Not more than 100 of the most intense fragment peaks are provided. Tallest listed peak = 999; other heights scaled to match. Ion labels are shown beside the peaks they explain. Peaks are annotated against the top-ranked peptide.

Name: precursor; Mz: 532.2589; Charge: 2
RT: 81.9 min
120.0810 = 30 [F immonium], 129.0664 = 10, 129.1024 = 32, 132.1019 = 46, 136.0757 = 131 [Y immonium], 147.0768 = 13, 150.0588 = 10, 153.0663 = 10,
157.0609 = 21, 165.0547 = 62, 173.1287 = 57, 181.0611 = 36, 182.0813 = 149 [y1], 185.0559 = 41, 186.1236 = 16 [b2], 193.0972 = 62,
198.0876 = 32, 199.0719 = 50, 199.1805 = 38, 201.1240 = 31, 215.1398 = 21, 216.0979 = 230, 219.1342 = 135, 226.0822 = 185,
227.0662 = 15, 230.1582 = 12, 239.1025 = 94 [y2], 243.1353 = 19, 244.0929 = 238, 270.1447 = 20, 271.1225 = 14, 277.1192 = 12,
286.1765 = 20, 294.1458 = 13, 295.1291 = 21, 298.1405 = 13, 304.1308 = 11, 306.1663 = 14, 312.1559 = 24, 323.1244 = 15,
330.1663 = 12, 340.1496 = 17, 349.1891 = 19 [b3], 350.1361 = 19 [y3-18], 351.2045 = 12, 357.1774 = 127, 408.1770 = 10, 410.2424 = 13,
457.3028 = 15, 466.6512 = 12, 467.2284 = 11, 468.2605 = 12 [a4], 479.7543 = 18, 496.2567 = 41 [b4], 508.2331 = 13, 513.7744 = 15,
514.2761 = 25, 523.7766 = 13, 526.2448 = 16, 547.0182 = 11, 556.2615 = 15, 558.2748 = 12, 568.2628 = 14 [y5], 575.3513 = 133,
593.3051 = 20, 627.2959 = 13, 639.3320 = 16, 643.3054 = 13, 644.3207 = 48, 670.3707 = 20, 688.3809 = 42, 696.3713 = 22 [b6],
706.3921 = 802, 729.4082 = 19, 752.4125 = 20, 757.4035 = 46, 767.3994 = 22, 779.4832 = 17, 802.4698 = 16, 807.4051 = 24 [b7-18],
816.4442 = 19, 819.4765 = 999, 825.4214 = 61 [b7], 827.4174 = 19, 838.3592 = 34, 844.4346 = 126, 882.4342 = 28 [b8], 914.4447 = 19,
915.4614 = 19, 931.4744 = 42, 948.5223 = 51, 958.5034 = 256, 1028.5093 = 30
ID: GKYFSLEGY
Probability correct: 0.90
Formula: C51H70N10O15
Theoretical neutral mass: 1062.5022 Da
Precursor error: +1.0 ppm
Explained intensity: 12%
Protein: Zinc finger protein 587B (ZNF587B, E7ETH6)
Taxon: Homo sapiens
Measured neutral mass: 1062.503 Da
Order not fixed by the main ion series: G1-K2, S5-L6

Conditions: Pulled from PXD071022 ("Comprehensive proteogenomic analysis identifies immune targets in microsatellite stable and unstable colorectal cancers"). Source species: Homo sapiens. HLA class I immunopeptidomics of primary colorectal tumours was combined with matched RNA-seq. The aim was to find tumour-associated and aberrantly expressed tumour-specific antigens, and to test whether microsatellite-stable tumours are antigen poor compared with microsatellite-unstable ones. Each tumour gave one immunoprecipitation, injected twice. Recorded for this sample: material: primary tumor tissue (colon); clinical group: colorectal adenocarcinoma; extract: HLA class I peptides (W6/32 immunoprecipitation). The peptides under study were measured in the absence of a protease digestion step. Note that the instrument was Orbitrap Ascend.